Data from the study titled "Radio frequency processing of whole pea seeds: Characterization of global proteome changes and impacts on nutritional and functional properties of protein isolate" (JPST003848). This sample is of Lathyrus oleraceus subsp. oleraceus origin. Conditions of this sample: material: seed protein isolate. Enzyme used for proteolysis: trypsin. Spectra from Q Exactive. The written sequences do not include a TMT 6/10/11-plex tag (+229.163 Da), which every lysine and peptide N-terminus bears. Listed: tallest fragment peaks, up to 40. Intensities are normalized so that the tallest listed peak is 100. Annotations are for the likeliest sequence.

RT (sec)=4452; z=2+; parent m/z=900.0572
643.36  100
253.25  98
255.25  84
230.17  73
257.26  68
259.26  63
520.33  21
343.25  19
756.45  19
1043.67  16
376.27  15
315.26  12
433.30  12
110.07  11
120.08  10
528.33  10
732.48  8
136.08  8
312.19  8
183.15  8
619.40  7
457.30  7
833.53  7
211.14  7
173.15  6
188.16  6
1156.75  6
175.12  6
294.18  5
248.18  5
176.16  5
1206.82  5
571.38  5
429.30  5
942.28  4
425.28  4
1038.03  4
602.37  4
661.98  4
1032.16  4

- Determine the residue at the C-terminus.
  K, that is, lysine.

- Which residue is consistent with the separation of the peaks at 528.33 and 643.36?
  Peak-to-peak difference 115.03; matches aspartate (D), residue mass 115.03.

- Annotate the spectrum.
  y1 (376.27); y2 (433.30); y3 (520.33); y4 (619.40); y5 (732.48); y6 (833.53); y8 (1043.67); y9 (1156.75); b1 (343.25); b2 (457.30); b3 (528.33); b4 (643.36); b5 (756.45); y4-NH3 (602.37); a1 (315.26); a2 (429.30); int. PIT-H2O (294.18); int. PIT (312.19); int. IPIT (425.28); tag ion (230.17)

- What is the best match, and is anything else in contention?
  LNADIPITLVSGK
Confidence: 99%
Other contenders: nothing close

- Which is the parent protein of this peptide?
  Beta-galactosidase (KIW84_057693, A0A9D5AMZ3, Pisum sativum), residues 521 to 533.

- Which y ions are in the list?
  y1, y2, y3, y4, y5, y6, y8 and y9.

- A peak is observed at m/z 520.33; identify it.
  mz=520.33; ion=y3; description=the last 3 residues (SGK), charge 1+